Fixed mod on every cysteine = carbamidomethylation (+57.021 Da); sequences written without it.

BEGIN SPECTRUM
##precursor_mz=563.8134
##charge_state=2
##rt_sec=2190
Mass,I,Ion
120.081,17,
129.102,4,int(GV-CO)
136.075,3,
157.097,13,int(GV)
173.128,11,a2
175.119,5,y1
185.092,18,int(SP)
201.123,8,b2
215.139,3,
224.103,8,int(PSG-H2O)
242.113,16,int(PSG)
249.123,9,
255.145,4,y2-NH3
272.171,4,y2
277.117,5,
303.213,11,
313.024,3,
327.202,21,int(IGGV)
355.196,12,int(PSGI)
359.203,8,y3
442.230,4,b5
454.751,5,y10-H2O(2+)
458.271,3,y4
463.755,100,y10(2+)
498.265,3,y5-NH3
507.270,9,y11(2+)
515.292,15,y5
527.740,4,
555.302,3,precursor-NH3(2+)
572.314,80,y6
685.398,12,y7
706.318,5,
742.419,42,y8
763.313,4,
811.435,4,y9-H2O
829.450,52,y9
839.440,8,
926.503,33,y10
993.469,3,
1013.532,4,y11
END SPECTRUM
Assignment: LSPSGIGGVSPR [0.99]
Mods: none
Chemical formula: C48H83N15O16
Source protein: Protein Smaug homolog 2 (SAMD4B, Q5PRF9)
Position in protein: 591-602

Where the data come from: The sample was sourced from Homo sapiens. Fragmentation = HCD.